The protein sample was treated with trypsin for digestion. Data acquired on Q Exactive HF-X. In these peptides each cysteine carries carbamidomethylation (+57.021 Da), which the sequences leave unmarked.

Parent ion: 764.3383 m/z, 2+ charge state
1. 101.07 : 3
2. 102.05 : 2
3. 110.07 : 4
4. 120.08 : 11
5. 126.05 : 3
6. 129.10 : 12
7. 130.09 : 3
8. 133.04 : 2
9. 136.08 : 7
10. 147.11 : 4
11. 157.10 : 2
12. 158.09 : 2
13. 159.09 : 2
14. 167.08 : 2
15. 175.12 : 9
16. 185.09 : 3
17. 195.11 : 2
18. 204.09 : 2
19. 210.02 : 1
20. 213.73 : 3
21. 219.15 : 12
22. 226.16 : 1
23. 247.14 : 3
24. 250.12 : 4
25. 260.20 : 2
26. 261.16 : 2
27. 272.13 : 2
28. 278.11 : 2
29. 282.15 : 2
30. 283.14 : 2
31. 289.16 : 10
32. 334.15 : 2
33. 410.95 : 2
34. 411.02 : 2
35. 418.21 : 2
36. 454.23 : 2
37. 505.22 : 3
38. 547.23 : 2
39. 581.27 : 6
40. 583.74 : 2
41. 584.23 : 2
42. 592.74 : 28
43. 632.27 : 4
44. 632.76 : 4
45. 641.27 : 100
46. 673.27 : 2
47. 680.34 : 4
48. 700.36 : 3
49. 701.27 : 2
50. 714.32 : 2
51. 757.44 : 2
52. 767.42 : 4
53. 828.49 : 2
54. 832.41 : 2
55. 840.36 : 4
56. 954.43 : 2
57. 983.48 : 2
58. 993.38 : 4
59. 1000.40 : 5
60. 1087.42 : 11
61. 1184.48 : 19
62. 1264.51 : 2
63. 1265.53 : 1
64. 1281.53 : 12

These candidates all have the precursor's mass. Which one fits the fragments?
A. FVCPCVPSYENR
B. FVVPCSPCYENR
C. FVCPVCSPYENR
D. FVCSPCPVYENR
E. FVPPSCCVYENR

E, namely FVPPSCCVYENR. Matching the b and y ions to the spectrum gives 7 for A, 7 for B, 7 for C, 8 for D and 13 for E.

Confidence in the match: 0.99
Fragment matches: 102.05 [Imm-E], 120.08 [Imm-F], 133.04 [Imm-C(cam)], 136.08 [Imm-Y], 157.10 [int PS-CO], 158.09 [y1-NH3], 167.08 [int PS-H2O], 175.12 [y1], 185.09 [int PS], 195.11 [int PP], 219.15 [a2], 247.14 [b2], 272.13 [y2-NH3], 282.15 [int PPS], 289.16 [y2], 418.21 [y3], 581.27 [y4], 583.74 [y9-H2O++], 584.23 [y9-NH3++], 592.74 [y9++], 632.27 [y10-H2O++], 632.76 [y10-NH3++], 641.27 [y10++], 680.34 [y5], 701.27 [int PPSCCV], 840.36 [y6], 1000.40 [y7], 1087.42 [y8], 1184.48 [y9], 1264.51 [y10-NH3], 1281.53 [y10]